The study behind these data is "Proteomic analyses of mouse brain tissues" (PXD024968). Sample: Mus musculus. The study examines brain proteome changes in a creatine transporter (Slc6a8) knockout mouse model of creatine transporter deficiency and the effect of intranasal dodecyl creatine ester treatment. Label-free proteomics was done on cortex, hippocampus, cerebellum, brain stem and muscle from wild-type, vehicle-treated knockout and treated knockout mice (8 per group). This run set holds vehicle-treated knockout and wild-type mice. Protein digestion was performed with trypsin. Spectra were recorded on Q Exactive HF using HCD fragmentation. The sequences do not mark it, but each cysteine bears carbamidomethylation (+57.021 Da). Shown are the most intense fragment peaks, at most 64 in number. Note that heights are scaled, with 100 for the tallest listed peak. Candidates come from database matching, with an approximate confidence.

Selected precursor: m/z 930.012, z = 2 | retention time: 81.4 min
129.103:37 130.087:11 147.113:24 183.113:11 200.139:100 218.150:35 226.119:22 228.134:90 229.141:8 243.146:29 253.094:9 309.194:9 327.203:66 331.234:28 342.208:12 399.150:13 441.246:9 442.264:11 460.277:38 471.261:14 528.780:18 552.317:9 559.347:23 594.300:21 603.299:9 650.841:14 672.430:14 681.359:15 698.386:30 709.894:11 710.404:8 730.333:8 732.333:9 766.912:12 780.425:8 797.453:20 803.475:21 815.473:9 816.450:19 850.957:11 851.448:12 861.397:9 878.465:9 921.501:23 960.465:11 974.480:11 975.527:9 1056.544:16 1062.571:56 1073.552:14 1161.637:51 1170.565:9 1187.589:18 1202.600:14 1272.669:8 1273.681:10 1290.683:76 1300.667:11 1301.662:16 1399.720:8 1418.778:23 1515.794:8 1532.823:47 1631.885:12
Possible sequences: {"NLVNKEVMQMLVELAK": "99%"}
PTMs: none
Explained intensity: 82%
Fragment assignments: a(2) (200.139); b(2) (228.134); y(11) (1290.683); b(3) (327.203); y(9) (1062.571); y(10) (1161.637); y(13) (1532.823); y(4) (460.277); y(1)-18 (129.103); y(2) (218.150); b(6) (698.386); internal-NK (243.146); y(3) (331.234); y(1) (147.113); prec-17^2+ (921.501); y(12) (1418.778); y(5) (559.347); y(7) (803.475); b(10)^2+ (594.300); b(7) (797.453); y(14)^2+ (816.450); b(10) (1187.589); b(9)^2+ (528.780); b(9) (1056.544); b(11) isotope (1301.662); b(6)-17 (681.359); b(11)^2+ (650.841); y(6) (672.430); y(13)^2+ (766.912); y(14) (1631.885); y(12)^2+ (709.894); b(11) (1300.667); y(1)-17 (130.087); y(4)-18 (442.264); y(11)-18 isotope (1273.681); b(4) (441.246); b(10)-17 (1170.565); b(3)-18 (309.194); b(5)-17 (552.317); y(13)-17 (1515.794); y(11)-18 (1272.669); b(7)-17 (780.425)